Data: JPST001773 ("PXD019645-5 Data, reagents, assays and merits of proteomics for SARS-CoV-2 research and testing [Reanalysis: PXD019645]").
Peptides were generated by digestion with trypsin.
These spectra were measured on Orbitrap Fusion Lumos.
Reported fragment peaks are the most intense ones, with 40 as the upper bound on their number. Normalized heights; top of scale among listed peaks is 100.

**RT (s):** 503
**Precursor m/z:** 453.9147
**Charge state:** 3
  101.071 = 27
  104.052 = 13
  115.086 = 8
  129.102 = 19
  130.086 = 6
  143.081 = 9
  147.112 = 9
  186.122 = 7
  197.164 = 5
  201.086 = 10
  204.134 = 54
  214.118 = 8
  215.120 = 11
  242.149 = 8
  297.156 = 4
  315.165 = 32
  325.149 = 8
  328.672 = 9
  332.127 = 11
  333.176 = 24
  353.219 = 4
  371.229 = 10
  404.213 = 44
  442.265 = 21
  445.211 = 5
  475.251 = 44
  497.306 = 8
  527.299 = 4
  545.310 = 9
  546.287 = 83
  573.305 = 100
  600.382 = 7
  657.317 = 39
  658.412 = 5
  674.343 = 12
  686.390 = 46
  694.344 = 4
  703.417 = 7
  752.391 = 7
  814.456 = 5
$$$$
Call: KLEAMLQAAAEGK
Posterior probability: 0.99
Alternatives: none
Mods: none
Intensity explained: 90%
Cleavages seen: 10 of 12
Observed mass: 1358.722 Da
Annotated peaks: y1 at 147.112; y2 at 204.134; y3 at 333.176; y4 at 404.213; y5 at 475.251; y6 at 546.287; y7 at 674.343; b3 at 371.229; b4 at 442.265; b5 at 573.305; b6 at 686.390; y1-H2O at 129.102; y1-NH3 at 130.086; y2-H2O at 186.122; y3-H2O at 315.165; y7-NH3 at 657.317; y7-H2O^2 at 328.672; b3-H2O at 353.219; a5 at 545.310; internal-AA-CO at 115.086; internal-AA at 143.081; internal-EA at 201.086; internal-AAA at 214.118; internal-LQ at 242.149; internal-EAM at 332.127; internal-LEAM at 445.211; immonium Q at 101.071; immonium M at 104.052